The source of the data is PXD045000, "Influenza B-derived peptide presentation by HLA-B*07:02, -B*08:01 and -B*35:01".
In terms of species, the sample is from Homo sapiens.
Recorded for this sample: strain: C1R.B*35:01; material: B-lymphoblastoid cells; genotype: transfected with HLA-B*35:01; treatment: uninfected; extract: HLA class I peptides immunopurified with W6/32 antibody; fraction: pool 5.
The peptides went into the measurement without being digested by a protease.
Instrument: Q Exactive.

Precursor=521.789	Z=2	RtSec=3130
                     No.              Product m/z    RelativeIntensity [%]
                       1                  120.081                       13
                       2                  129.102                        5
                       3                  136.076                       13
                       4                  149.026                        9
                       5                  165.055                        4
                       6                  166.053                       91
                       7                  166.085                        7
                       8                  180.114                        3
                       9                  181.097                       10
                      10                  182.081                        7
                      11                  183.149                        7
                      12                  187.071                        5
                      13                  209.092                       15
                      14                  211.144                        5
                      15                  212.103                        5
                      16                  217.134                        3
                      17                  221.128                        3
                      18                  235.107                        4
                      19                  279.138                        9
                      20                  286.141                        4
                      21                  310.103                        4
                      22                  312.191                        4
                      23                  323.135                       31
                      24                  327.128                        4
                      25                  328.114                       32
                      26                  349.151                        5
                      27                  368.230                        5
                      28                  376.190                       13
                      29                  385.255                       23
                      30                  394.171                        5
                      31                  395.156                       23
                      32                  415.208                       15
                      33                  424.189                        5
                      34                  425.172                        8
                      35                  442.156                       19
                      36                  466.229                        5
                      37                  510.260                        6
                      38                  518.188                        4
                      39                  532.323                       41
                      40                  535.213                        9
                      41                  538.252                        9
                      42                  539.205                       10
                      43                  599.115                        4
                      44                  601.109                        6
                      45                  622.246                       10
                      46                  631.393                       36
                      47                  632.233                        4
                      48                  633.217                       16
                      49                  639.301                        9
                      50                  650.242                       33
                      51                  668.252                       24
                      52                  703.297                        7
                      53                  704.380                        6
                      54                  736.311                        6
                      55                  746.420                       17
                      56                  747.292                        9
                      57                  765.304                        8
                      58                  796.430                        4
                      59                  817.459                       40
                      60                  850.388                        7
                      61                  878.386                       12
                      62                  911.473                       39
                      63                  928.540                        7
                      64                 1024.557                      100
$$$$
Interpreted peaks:
Imm-F	120.081
b(2)-NH3+	209.092
internal-ADV	286.141
y(3)-NH3+	368.230
y(3)+	385.255
b(4)-H2O+	394.171
b(4)-NH3+	395.156
y(4)+	532.323
y(5)+	631.393
y(6)+	746.420
y(7)+	817.459
b(8)+	911.473
Ranked matches: {"QPADVFPRL": 0.99}
Modifications: none
Elemental formula: C48H75N13O13
Calculated monoisotopic mass: 1041.5607 Da
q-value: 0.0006
Likely co-fragmented peptide: EPNPDDPLM(ox) (2+), giving y(1)+ 166.053, y(2)+ 279.138, y(3)+ 376.190, b(6)+ 668.252, y(6)+ 703.297, b(7)+ 765.304, b(8)+ 878.386